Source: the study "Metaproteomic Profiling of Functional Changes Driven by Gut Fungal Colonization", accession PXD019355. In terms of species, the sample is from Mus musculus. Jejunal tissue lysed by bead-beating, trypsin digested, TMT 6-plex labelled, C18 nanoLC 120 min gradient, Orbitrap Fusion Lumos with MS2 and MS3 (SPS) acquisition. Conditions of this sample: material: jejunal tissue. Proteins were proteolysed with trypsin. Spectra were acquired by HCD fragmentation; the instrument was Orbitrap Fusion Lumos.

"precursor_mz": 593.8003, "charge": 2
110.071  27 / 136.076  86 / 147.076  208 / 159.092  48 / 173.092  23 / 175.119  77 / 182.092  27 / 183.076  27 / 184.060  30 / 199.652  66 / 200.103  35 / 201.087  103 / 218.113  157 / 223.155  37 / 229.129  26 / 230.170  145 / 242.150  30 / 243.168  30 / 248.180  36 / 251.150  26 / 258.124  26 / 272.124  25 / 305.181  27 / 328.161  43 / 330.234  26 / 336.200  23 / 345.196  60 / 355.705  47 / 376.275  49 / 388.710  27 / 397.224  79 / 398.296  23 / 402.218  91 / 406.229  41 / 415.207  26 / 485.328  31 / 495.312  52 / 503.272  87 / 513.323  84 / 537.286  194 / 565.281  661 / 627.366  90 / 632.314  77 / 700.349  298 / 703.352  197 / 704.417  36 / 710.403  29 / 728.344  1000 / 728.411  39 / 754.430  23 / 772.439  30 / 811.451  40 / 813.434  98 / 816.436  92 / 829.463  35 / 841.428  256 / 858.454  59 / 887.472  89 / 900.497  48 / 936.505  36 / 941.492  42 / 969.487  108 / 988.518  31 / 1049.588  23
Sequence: [TMT6plex]-DGYYIQAQ
Match confidence: very high
Elemental formula: C51[13C]4H80N11[15N]O17
Calculated monoisotopic mass: 1185.5869 Da
Error: -0.7 ppm
Explained intensity: 63%
Measured neutral mass: 1185.586 Da
Ion assignments:
110.071  27 [n/a] / 136.076  86 [immonium Y] / 147.076  208 [y1] / 159.092  48 [n/a] / 173.092  23 [n/a] / 175.119  77 [n/a] / 182.092  27 [n/a] / 183.076  27 [n/a] / 184.060  30 [n/a] / 199.652  66 [n/a] / 200.103  35 [y2-H2O] / 201.087  103 [y2-NH3] / 218.113  157 [y2] / 223.155  37 [n/a] / 229.129  26 [n/a] / 230.170  145 [cleaved tag] / 242.150  30 [internal IQ] / 243.168  30 [n/a] / 248.180  36 [n/a] / 251.150  26 [n/a] / 258.124  26 [n/a] / 272.124  25 [n/a] / 305.181  27 [n/a] / 328.161  43 [y3-H2O] / 330.234  26 [n/a] / 336.200  23 [n/a] / 345.196  60 [b1] / 355.705  47 [n/a] / 376.275  49 [n/a] / 388.710  27 [n/a] / 397.224  79 [n/a] / 398.296  23 [n/a] / 402.218  91 [b2] / 406.229  41 [n/a] / 415.207  26 [n/a] / 485.328  31 [n/a] / 495.312  52 [n/a] / 503.272  87 [n/a] / 513.323  84 [n/a] / 537.286  194 [a3] / 565.281  661 [b3] / 627.366  90 [n/a] / 632.314  77 [n/a] / 700.349  298 [a4] / 703.352  197 [n/a] / 704.417  36 [n/a] / 710.403  29 [n/a] / 728.344  1000 [b4] / 728.411  39 [n/a] / 754.430  23 [n/a] / 772.439  30 [n/a] / 811.451  40 [n/a] / 813.434  98 [a5] / 816.436  92 [n/a] / 829.463  35 [n/a] / 841.428  256 [b5] / 858.454  59 [n/a] / 887.472  89 [n/a] / 900.497  48 [n/a] / 936.505  36 [n/a] / 941.492  42 [a6] / 969.487  108 [b6] / 988.518  31 [n/a] / 1049.588  23 [n/a]